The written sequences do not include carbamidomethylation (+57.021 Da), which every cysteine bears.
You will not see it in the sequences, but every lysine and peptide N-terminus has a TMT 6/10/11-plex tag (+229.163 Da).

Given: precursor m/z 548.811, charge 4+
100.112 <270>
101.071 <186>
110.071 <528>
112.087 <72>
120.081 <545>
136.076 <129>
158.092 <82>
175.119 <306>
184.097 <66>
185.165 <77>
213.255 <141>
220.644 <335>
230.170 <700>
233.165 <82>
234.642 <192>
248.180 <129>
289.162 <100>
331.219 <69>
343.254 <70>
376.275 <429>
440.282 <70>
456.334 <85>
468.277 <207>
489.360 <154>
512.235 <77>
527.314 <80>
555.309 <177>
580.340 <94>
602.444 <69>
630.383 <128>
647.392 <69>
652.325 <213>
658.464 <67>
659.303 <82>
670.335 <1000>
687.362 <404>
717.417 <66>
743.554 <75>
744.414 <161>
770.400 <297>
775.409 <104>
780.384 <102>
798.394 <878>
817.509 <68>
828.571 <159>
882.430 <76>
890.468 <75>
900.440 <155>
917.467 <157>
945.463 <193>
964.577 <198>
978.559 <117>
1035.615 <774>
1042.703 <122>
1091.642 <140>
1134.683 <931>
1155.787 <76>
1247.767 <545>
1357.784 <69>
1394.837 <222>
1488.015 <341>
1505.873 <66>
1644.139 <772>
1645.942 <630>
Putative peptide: THSDQFLVAFKEVGR
P(correct): 99%
Also possible: none
Formula: C94[13C]8H160N24[15N]2O27; Calculated mass: 2191.2155 Da; Bond coverage: 11 of 14; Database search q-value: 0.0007; From protein: ATP synthase F(1) complex subunit gamma, mitochondrial (ATP5F1C, P36542); Location: 144-158; Organism: Homo sapiens; Residues whose order the peaks leave open: K11-G14
Peak annotations: {"670.335": "b4", "1134.683": "y8", "798.394": "b5", "1035.615": "y7", "230.170": "cleaved tag", "120.081": "immonium F", "1247.767": "y9", "110.071": "immonium H", "175.119": "y1", "770.400": "a5", "1394.837": "y10", "652.325": "b4-H2O", "468.277": "b2", "964.577": "y6", "945.463": "b6", "234.642": "b2 2+", "101.071": "immonium Q", "555.309": "b3", "917.467": "a6", "780.384": "b5-H2O", "158.092": "y1-NH3", "527.314": "a3", "112.087": "immonium R-NH3", "440.282": "a2", "331.219": "b1", "817.509": "y5", "1505.873": "y11-NH3"}

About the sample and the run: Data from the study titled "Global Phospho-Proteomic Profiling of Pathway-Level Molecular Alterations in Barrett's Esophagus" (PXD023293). Organism: Homo sapiens. The sample: material: esophageal biopsy; multiplexed: Barrett's esophagus, paired adjacent normal and non-Barrett's control biopsies. Digest: trypsin. Which instrument? Q Exactive HF-X. These are deconvoluted peaks, so an ion of higher charge, the precursor included, can appear at its 1+ m/z.